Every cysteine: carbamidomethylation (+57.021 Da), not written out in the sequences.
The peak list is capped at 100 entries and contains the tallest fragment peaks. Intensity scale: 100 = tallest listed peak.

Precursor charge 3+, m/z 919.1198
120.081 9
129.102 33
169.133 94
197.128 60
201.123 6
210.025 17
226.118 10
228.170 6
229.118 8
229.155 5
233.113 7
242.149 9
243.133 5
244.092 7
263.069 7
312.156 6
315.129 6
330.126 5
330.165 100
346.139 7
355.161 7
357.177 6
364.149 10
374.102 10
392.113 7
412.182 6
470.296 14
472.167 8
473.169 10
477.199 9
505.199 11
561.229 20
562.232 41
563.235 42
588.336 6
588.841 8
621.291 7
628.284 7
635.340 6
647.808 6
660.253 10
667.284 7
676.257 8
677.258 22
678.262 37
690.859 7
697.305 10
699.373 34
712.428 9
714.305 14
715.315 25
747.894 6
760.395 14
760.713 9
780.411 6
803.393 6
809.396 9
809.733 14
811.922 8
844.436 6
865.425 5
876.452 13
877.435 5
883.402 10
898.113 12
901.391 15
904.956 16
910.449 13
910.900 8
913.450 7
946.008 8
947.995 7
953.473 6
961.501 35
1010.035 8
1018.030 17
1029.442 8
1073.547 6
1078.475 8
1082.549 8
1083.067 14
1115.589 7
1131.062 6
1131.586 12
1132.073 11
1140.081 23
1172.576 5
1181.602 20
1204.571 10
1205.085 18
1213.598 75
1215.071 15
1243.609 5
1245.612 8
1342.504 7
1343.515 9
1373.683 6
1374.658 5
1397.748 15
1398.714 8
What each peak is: y2 at 233.113, y3 at 330.165, y4 at 477.199, b2 at 228.170, b6 at 712.428, b11++ at 635.340, b13 at 1397.748, b13++ at 699.373, b14++ at 747.894, b15++ at 811.922, b16++ at 876.452, b17++ at 904.956, b18++ at 961.501, b19++ at 1018.030, b20++ at 1082.549, b21++ at 1140.081, b22++ at 1213.598, y3-H2O at 312.156, b13-NH3++ at 690.859, b20-H2O++ at 1073.547, b21-H2O++ at 1131.062, b21-NH3++ at 1131.586, b22-H2O++ at 1204.571, b22-NH3++ at 1205.085, prec-NH3+++ at 913.450, GAP internal at 226.118, QEG internal at 315.129, PQE internal at 355.161, DQL internal at 357.177, EDM(+15.99)-H2O internal at 374.102, EDM(+15.99) internal at 392.113, PQEG internal at 412.182, LEDM(+15.99) internal at 505.199
Proposed peptide: VKKDQLGKNEEGAPQEGILEDM(+15.99)PVD
Confidence in the match: 0.99
Chemical formula: C116H191N31O44S
Calculated mass: 2754.3382 Da
Error: -0.2 ppm
Backbone bonds with an ion: 14 of 24
Protein: Alpha-synuclein (SNCA, P37840)
Residues: 95-119
Precursor neutral mass: 2754.338 Da

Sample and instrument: Organism(s): Homo sapiens. Recorded for this sample: material: prefrontal cortex, sarkosyl-insoluble filament extract; clinical group: FTLD-TDP type C; extract: sarkosyl-insoluble, chymotrypsin digest; fraction: 1. Enzymatic digestion was performed using chymotrypsin. Acquired on Q Exactive Plus with HCD.